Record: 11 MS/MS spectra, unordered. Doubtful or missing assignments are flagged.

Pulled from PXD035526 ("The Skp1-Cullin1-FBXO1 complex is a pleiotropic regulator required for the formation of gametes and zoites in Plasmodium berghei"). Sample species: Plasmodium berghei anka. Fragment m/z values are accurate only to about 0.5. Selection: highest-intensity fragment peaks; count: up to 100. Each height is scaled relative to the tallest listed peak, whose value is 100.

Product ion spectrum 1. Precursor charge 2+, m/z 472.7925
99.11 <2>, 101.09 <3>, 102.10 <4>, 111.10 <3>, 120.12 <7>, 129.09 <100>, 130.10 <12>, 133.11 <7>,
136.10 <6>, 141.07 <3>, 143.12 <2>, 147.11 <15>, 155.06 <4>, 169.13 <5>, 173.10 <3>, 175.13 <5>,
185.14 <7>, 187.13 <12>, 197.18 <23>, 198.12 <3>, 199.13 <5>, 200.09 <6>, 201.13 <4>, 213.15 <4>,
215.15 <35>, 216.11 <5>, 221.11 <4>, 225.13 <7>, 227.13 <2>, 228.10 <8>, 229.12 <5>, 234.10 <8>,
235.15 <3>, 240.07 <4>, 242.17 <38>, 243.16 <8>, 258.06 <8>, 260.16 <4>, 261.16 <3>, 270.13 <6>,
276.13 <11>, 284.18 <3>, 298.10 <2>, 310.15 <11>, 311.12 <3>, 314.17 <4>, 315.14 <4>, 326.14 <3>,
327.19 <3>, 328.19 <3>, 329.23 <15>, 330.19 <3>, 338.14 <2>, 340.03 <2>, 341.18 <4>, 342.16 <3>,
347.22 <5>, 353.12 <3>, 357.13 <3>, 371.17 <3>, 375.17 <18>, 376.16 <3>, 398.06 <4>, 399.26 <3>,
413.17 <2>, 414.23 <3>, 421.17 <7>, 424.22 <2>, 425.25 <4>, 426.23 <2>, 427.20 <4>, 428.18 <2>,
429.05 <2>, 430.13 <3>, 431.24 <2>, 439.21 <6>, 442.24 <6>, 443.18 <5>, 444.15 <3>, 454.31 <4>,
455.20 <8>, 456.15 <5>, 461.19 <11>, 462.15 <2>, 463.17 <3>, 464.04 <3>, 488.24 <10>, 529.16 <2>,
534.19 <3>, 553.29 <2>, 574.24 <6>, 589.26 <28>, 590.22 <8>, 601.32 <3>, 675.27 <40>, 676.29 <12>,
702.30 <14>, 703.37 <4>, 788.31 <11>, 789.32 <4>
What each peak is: a(1) = 101.09, y(1)-H2O = 129.09, y(1) = 147.11, b(2)-NH3 = 225.13, b(2) = 242.17, y(2) = 260.16, a(3) = 328.19, b(3)-H2O = 338.14, y(3)-H2O = 357.13, y(3) = 375.17, y(3) 13C = 376.16, b(4)-H2O = 439.21, y(4) = 488.24, b(5)-NH3 = 553.29, y(5) = 589.26, y(5) 13C = 590.22
Suggested sequence: KINTLN[+0.9840]LK - 0.98
Molecular formula: C42H77N11O13
Order not shown by the fragments: K1-I2

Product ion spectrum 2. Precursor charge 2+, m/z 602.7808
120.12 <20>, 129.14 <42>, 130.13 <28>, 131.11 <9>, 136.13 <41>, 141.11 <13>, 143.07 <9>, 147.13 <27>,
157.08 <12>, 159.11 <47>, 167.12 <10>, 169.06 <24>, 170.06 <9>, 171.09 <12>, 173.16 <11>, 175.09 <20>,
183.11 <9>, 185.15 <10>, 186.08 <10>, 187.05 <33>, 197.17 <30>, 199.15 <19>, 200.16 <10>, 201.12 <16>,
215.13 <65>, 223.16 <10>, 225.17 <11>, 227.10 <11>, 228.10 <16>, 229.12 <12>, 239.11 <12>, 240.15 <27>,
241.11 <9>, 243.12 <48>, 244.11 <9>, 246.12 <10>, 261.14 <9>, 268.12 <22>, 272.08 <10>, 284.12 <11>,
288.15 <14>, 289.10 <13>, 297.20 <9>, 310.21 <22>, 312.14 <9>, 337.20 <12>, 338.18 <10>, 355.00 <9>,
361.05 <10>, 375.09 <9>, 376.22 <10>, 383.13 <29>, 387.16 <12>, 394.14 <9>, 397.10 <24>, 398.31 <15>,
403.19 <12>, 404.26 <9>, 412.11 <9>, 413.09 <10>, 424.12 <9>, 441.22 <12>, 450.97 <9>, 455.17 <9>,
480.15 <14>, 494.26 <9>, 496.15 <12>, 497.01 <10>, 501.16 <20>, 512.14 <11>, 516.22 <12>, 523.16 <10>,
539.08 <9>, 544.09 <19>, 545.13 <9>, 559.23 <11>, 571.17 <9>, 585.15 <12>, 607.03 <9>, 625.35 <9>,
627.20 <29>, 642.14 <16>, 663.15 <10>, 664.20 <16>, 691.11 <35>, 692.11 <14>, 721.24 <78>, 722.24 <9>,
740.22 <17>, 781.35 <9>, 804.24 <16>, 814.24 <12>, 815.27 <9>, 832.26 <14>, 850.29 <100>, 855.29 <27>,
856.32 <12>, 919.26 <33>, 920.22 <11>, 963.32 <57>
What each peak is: imm. F = 120.12, y(1)-H2O = 129.14, imm. Y = 136.13, y(1) = 147.13, a(2) = 159.11, b(2)-H2O = 169.06, b(2) = 187.05, b(3)-H2O = 268.12, y(2) = 310.21, b(4)-H2O = 383.13, y(3) = 397.10, b(5)-H2O = 496.15, y(4) = 544.09, y(5) = 691.11, y(5) 13C = 692.11, y(6) = 804.24, y(7) = 919.26, y(7) 13C = 920.22
Suggested sequence: EGVDLFM[+15.9949]SYK - 0.99
Molecular formula: C54H81N11O18S
Order not shown by the fragments: E1-G2

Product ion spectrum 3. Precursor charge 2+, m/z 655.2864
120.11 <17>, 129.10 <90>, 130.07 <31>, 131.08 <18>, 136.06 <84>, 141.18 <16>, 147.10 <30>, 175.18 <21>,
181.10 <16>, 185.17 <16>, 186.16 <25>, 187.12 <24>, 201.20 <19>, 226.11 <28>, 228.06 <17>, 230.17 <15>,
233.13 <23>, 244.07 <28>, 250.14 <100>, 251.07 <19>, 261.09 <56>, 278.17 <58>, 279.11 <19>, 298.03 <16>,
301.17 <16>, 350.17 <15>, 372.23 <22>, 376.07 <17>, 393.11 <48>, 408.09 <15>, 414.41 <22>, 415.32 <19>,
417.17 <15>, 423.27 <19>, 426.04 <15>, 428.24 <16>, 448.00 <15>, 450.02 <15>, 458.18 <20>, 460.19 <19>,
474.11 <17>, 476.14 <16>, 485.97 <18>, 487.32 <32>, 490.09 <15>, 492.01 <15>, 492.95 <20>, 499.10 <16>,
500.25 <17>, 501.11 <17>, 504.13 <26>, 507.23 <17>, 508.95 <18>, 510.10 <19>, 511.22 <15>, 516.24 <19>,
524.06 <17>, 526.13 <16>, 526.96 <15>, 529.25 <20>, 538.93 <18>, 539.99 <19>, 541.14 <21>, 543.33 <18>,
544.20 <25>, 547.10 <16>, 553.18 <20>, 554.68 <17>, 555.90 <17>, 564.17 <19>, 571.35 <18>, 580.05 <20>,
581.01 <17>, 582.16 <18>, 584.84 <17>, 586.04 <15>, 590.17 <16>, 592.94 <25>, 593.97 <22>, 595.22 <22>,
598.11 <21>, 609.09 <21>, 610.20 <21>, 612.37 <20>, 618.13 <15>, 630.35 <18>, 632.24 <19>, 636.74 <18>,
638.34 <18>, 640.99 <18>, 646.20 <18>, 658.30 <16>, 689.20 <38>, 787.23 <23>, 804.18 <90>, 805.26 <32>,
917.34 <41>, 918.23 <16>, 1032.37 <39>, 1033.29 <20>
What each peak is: y(1)-H2O = 129.10, imm. Y = 136.06, y(1) = 147.10, y(2)-NH3 = 244.07, a(2) = 250.14, y(2) = 261.09, b(2) = 278.17, b(3)-NH3 = 376.07, b(3) = 393.11, y(4) = 504.13, y(5) = 632.24, precursor-H2O²⁺ = 646.20, y(6) = 689.20, y(7)-NH3 = 787.23, y(7) = 804.18, y(7) 13C = 805.26, y(8) = 917.34, y(8) 13C = 918.23, y(9) = 1032.37, y(9) 13C = 1033.29
Suggested sequence: NYDLN[+0.9840]GQNENK - 0.99
Molecular formula: C53H80N16O23
Order not shown by the fragments: N1-Y2, N8-E9

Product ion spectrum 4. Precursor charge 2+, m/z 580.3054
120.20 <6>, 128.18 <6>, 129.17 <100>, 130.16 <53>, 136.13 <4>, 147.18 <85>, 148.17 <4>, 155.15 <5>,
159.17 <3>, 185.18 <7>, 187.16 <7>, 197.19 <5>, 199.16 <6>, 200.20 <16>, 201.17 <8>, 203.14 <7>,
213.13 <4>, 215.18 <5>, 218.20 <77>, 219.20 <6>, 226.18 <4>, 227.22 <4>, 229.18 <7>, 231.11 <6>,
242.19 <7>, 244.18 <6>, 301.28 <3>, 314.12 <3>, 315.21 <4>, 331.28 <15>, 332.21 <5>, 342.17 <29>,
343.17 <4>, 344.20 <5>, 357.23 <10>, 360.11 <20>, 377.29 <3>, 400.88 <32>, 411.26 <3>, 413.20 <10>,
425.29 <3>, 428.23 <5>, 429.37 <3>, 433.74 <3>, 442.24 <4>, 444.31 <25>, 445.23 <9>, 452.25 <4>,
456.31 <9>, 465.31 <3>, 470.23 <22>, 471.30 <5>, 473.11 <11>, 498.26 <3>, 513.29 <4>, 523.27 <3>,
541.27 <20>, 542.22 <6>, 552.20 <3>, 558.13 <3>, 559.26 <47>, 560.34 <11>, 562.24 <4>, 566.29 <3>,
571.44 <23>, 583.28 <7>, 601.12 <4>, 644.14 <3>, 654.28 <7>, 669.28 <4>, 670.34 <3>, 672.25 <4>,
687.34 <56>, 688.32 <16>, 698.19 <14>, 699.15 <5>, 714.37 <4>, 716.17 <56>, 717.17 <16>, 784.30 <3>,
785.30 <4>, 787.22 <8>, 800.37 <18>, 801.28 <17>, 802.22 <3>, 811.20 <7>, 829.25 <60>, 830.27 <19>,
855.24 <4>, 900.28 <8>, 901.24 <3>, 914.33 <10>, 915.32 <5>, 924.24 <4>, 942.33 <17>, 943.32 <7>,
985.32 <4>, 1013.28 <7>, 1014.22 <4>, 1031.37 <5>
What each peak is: y(1)-H2O = 129.17, y(1) = 147.18, b(2) = 242.19, y(3)-H2O = 342.17, b(3) = 357.23, y(3) = 360.11, b(4) = 444.31, b(4) 13C = 445.23, y(4)-NH3 = 456.31, y(4) = 473.11, b(5)-NH3 = 541.27, b(5)-NH3 13C = 542.22, b(5) = 558.13, precursor-H2O²⁺ = 571.44, b(6)-H2O = 669.28, b(6) = 687.34, b(6) 13C = 688.32, y(6) = 716.17, y(6) 13C = 717.17, b(7) = 800.37
Suggested sequence: QIN[+0.9840]SNELRGK - 0.80; or Q[+0.9840]INSNELRGK - 0.15
Localization is not certain.

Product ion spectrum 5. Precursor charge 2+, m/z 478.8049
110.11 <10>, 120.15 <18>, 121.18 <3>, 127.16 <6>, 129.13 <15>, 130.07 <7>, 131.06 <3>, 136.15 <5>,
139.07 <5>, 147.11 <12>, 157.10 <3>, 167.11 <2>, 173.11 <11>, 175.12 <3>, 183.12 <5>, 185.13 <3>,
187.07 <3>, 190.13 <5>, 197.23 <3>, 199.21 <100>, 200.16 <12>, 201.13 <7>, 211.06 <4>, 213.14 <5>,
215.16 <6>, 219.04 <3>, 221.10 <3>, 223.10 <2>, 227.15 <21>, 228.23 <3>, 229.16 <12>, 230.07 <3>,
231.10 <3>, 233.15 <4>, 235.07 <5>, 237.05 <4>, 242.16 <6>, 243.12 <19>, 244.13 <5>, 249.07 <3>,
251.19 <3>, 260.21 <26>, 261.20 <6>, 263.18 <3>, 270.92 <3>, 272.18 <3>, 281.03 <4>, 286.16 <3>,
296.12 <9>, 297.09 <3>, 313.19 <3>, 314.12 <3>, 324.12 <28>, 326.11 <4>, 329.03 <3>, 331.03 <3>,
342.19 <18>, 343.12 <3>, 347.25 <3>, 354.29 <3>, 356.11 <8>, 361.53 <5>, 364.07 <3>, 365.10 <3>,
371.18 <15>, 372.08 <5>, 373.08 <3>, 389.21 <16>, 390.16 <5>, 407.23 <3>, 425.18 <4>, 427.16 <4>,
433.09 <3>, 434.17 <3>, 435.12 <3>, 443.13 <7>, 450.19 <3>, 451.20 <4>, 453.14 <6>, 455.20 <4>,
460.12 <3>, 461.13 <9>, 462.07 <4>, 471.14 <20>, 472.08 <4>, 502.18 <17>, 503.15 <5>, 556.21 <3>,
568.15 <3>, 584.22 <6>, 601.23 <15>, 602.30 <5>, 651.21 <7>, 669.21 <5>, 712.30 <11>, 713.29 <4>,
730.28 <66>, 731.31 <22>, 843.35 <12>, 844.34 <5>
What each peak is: y(1)-H2O = 129.13, y(1) = 147.11, a(2) = 199.21, b(2) = 227.15, y(2)-NH3 = 243.12, y(2) = 260.21, b(3) = 356.11, y(3)-H2O = 371.18, y(3) = 389.21, y(3) 13C = 390.16, b(4) = 455.20, y(4) = 502.18, y(4) 13C = 503.15, y(5) = 601.23, y(5) 13C = 602.30, y(6)-H2O = 712.30, y(6) = 730.28, y(6) 13C = 731.31, y(7) = 843.35, y(7) 13C = 844.34
Suggested sequence: LIEVLQ[+0.9840]LK - 0.99
Molecular formula: C45H81N9O13
Order not shown by the fragments: none

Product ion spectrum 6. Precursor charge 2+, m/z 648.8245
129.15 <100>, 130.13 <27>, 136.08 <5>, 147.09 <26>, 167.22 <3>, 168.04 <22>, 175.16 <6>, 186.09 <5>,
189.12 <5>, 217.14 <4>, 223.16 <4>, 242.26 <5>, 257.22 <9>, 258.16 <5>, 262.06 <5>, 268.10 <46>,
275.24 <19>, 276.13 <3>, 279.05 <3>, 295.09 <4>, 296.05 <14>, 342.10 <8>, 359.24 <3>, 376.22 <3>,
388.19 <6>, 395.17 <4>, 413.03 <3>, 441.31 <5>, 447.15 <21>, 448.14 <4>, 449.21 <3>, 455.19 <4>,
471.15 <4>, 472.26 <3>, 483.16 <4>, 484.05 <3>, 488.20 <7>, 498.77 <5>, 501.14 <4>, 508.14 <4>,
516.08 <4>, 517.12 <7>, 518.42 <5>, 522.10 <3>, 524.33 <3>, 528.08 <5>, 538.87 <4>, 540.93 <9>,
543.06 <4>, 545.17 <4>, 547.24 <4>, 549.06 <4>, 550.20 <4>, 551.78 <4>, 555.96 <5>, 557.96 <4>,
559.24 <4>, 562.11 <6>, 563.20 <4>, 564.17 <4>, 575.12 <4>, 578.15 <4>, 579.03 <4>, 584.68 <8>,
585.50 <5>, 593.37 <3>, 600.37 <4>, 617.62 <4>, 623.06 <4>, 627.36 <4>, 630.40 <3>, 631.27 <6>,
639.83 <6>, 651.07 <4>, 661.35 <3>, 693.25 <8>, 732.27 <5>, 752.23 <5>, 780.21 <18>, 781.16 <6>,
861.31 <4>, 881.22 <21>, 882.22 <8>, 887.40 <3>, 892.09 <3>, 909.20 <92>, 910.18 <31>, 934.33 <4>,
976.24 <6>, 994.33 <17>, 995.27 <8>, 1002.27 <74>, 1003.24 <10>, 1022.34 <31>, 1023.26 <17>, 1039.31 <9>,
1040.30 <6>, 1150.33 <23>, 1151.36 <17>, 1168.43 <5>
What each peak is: y(1)-H2O or y(2)-H2O²⁺ = 129.15, y(1) = 147.09, y(2)-H2O = 257.22, y(2) = 275.24, y(3) = 388.19, y(4) = 516.08, b(4)-H2O = 545.17, y(7) = 881.22, y(7) 13C = 882.22, b(7) = 909.20, b(7) 13C = 910.18, a(8) = 994.33, b(8) = 1022.34, b(8) 13C = 1023.26, b(9) = 1150.33, b(9) 13C = 1151.36
Suggested sequence: WN[+0.9840]NFSMQLKK - 0.45; or WNN[+0.9840]FSMQLKK - 0.35; or WNNFSMQ[+0.9840]LKK - 0.20
Localization is not certain.

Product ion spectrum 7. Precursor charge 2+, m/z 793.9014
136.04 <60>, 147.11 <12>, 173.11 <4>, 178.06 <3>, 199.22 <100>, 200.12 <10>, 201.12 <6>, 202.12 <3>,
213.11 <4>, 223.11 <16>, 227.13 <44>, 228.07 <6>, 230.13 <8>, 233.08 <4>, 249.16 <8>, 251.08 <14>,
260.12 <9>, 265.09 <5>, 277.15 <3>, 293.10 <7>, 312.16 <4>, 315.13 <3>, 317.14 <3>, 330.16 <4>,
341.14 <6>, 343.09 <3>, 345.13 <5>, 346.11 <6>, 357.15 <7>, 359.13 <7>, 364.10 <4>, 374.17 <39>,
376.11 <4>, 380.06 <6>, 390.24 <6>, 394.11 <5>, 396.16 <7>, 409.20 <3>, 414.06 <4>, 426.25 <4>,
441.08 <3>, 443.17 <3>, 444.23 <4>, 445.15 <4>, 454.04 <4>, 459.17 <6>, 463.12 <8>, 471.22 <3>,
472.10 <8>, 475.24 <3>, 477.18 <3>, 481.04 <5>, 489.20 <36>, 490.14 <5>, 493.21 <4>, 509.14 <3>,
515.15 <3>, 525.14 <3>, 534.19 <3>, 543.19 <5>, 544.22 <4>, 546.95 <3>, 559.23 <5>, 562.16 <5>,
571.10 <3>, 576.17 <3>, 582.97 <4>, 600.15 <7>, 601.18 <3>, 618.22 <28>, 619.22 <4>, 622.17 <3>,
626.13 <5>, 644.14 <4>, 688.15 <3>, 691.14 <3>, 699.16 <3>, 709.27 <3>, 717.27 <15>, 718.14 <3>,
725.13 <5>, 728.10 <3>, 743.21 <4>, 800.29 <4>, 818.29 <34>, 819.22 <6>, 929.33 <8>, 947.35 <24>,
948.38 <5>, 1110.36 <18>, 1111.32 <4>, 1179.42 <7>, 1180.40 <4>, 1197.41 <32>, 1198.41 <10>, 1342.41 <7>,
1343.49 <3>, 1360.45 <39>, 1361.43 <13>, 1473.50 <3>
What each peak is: imm. Y = 136.04, y(1) = 147.11, a(2) = 199.22, b(2) = 227.13, y(2) = 260.12, y(3)-NH3 = 357.15, y(6)²⁺ = 359.13, y(3) = 374.17, b(3) = 390.24, b(4)-H2O = 459.17, y(4)-H2O = 471.22, b(4) = 477.18, y(4) = 489.20, y(4) 13C = 490.14, y(5) = 618.22, y(5) 13C = 619.22, b(5)-H2O = 622.17, y(6) = 717.27, y(6) 13C = 718.14, y(7)-H2O = 800.29, y(7) = 818.29, y(7) 13C = 819.22, y(8)-H2O = 929.33, y(8) = 947.35, y(8) 13C = 948.38, y(9) = 1110.36, y(9) 13C = 1111.32, y(10)-H2O = 1179.42, y(10) = 1197.41, y(10) 13C = 1198.41, y(11) = 1360.45, y(11) 13C = 1361.43
Suggested sequence: IIYSYETVEN[+0.9840]NIK - 0.95
Molecular formula: C72H111N15O25
Order not shown by the fragments: none

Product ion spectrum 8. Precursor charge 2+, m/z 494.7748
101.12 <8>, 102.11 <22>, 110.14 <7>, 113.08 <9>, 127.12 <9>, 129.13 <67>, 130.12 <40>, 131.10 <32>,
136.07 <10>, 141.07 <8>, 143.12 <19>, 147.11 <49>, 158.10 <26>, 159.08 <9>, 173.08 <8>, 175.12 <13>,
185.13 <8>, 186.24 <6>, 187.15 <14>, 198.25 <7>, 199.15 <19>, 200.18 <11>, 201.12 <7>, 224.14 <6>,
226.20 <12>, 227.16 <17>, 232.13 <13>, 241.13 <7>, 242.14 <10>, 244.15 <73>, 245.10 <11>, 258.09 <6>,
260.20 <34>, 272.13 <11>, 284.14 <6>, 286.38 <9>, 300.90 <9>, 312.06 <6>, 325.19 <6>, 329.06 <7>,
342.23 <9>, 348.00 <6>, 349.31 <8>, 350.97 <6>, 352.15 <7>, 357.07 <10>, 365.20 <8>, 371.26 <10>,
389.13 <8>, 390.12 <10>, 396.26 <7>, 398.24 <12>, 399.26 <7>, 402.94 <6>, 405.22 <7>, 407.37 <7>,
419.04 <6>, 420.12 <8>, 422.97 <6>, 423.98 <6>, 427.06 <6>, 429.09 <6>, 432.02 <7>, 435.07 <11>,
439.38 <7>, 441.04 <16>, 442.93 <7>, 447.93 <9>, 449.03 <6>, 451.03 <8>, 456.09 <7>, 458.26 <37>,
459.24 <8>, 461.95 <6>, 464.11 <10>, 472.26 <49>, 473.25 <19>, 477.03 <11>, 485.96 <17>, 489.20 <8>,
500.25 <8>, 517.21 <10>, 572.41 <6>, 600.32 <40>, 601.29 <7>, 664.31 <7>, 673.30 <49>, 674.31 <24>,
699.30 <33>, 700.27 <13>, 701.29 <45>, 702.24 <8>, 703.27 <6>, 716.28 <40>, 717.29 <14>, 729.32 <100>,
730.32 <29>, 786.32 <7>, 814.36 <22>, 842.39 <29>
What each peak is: a(1) = 101.12, y(1)-NH3 = 158.10, y(1) = 175.12, b(2)-H2O = 226.20, b(2)-NH3 = 227.16, b(2) = 244.15, b(3) = 357.07, y(3)-H2O = 371.26, y(3) = 389.13, b(4) = 472.26, b(4) 13C = 473.25, precursor-H2O²⁺ = 485.96, b(5) = 600.32, b(5) 13C = 601.29, b(6) = 701.29, b(6) 13C = 702.24, b(7) = 814.36
Suggested sequence: QDIN[+0.9840]KTIR - 0.90
Molecular formula: C41H73N13O15
Order not shown by the fragments: Q1-D2

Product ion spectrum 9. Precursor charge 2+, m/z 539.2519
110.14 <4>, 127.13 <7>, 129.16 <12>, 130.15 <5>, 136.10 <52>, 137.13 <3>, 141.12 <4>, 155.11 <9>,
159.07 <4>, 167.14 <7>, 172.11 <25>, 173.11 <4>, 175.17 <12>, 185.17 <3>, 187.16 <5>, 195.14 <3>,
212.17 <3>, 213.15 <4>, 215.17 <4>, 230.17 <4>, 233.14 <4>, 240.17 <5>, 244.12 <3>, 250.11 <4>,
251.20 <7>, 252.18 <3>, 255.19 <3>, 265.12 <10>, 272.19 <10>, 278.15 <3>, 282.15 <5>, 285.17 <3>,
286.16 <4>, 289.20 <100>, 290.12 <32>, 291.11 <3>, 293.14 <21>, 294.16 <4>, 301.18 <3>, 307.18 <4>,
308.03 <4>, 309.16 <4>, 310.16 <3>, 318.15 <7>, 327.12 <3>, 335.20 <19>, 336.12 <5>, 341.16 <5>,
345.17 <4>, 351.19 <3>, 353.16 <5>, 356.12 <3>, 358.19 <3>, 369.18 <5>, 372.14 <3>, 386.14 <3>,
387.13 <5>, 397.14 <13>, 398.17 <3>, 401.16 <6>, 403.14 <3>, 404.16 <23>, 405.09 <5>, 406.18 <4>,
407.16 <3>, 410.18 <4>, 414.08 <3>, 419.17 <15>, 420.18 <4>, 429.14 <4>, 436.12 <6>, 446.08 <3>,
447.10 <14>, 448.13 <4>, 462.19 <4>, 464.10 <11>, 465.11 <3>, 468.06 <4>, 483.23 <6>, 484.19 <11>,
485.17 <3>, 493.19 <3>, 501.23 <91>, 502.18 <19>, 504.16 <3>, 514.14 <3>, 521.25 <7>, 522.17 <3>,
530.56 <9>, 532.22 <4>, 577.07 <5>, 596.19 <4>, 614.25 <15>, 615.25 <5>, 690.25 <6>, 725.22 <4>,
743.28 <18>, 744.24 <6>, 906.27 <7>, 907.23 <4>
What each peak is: imm. Y = 136.10, b(2)-NH3 = 155.11, b(2) = 172.11, y(1) = 175.17, y(2)-NH3 = 272.19, y(2) = 289.20, a(3) = 307.18, b(3)-NH3 = 318.15, b(3) = 335.20, y(3) = 404.16, y(3) 13C = 405.09, b(4)-NH3 = 447.10, b(4)-NH3 13C = 448.13, b(4) = 464.10, b(4) 13C = 465.11, y(4)-NH3 = 484.19, y(4)-NH3 13C = 485.17, y(4) = 501.23, y(4) 13C = 502.18, precursor-H2O²⁺ = 530.56, y(5) = 614.25, y(5) 13C = 615.25, y(6) = 743.28, y(6) 13C = 744.24
Suggested sequence: GNYEIPN[+0.9840]NR - 0.90; or GNYEIPNN[+0.9840]R - 0.05
Localization is not certain.
Molecular formula: C45H68N14O17
Order not shown by the fragments: G1-N2

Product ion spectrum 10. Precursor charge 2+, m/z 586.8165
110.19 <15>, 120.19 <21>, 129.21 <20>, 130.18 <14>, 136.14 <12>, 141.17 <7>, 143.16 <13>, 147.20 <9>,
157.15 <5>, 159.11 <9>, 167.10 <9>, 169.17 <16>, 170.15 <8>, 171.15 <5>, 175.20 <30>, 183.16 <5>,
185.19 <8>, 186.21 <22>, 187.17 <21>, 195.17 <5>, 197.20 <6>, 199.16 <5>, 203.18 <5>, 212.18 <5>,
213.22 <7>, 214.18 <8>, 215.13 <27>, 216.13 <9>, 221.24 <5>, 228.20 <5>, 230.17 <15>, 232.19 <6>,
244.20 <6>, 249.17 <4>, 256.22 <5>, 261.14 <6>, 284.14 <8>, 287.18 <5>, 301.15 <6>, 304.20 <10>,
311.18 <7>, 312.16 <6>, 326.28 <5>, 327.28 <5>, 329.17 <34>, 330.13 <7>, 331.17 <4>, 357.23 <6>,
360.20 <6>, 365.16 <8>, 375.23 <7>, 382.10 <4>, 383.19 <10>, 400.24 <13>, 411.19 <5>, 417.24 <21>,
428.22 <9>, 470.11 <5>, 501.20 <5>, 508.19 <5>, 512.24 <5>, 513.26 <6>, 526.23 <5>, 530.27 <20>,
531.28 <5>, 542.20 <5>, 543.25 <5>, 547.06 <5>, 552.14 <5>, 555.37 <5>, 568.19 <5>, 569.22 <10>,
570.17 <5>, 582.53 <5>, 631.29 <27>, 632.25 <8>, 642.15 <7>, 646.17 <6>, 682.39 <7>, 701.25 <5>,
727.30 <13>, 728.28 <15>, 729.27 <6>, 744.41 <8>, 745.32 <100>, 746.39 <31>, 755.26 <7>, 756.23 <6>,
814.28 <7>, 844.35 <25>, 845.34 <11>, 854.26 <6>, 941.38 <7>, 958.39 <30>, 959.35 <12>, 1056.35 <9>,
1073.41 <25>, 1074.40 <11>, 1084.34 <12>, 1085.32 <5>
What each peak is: y(1) = 175.20, a(2) = 186.21, b(2) = 214.18, a(3) = 301.15, y(2) = 304.20, b(3) = 329.17, b(5)-NH3 = 512.24, y(4)-H2O = 513.26, b(6) = 642.15, b(7) = 755.26, y(7) = 844.35, y(7) 13C = 845.34, y(8)-H2O = 941.38, y(9)-NH3 = 1056.35, y(9) = 1073.41, y(9) 13C = 1074.40
Suggested sequence: VNN[+0.9840]LSLLNQ[+0.9840]R - 0.45; or VN[+0.9840]NLSLLNQ[+0.9840]R - 0.35; or VN[+0.9840]N[+0.9840]LSLLNQR - 0.15
Localization is not certain.

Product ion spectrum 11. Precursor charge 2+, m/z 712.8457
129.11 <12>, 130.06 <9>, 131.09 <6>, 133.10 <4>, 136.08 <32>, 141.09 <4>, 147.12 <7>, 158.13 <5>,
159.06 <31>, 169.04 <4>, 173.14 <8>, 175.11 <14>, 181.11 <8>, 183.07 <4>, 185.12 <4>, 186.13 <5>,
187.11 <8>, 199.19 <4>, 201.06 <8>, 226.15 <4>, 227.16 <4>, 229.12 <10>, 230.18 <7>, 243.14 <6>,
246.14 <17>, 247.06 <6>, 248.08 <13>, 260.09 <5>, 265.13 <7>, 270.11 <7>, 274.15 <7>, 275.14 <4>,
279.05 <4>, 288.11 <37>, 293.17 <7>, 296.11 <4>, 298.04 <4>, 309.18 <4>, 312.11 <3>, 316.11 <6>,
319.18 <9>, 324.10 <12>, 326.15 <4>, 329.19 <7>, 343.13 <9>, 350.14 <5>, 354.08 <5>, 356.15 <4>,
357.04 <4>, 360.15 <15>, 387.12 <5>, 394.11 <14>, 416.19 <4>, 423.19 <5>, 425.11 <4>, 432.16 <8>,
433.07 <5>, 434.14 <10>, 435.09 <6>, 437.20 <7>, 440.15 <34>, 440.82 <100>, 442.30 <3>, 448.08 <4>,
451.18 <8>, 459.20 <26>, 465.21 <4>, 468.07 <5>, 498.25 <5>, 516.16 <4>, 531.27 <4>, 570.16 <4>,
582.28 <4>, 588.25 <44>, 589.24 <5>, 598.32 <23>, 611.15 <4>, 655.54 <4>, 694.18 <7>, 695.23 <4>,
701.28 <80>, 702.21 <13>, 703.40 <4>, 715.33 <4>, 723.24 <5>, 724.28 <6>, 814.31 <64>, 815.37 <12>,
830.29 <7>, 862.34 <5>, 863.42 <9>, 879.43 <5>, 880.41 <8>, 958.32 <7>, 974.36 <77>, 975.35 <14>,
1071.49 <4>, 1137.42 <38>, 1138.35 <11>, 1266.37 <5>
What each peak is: imm. Y = 136.08, b(2)-H2O = 141.09, y(1)-NH3 = 158.13, b(2) = 159.06, y(1) = 175.11, y(2)-NH3 = 229.12, y(2) = 246.14, a(3) = 260.09, b(3)-H2O = 270.11, b(3) = 288.11, y(3)-NH3 = 343.13, y(3) = 360.15, a(4) = 423.19, b(4)-NH3 = 434.14, b(4) = 451.18, y(4) = 459.20, y(5) = 588.25, y(5) 13C = 589.24, b(5) = 611.15, y(6) = 701.28, y(6) 13C = 702.21, b(6) = 724.28, y(7) = 814.31, y(7) 13C = 815.37, y(8) = 974.36, y(8) 13C = 975.35, y(9) = 1137.42, y(9) 13C = 1138.35
Suggested sequence: TGEYC[+57.0215]IIEVNAR - 0.99
Molecular formula: C60H97N17O21S
Order not shown by the fragments: T1-G2